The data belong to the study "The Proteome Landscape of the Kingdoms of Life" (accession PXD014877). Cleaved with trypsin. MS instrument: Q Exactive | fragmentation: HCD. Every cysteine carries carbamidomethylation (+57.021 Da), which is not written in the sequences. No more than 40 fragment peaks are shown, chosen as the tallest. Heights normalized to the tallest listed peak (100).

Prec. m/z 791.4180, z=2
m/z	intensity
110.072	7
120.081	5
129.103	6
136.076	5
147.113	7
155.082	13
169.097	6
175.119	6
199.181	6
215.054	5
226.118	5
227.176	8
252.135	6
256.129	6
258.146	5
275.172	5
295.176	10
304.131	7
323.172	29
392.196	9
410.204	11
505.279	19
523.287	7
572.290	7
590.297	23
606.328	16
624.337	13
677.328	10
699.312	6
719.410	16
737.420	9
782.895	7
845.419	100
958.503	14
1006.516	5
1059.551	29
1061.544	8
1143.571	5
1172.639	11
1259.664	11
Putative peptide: PGPASITIPASPSMQK
Conf.: 0.99
Mods: none; Calculated mass: 1580.8232 Da; Precursor error: -1.1 ppm; Protein: PDZ binding kinase (PBK, F1NGQ3); Measured neutral mass: 1580.821 Da; Residues the ladder does not order: P1-G2, P9-A10, P12-M14
Assigned peaks: {"y1-H2O": 129.10, "y1": 147.11, "b2": 155.08, "PA internal": 169.10, "GPA internal": 226.12, "b3": 252.14, "PAS internal": 256.13, "y2-NH3": 258.15, "y2": 275.17, "a4": 295.18, "b4": 323.17, "b5-H2O": 392.20, "b5": 410.20, "b6-H2O": 505.28, "b6": 523.29, "y5-H2O": 572.29, "y5": 590.30, "b7-H2O": 606.33, "b7": 624.34, "y6": 677.33, "b8-H2O": 719.41, "b8": 737.42, "y8": 845.42, "y9": 958.50, "y10": 1059.55, "y11": 1172.64, "y12": 1259.66}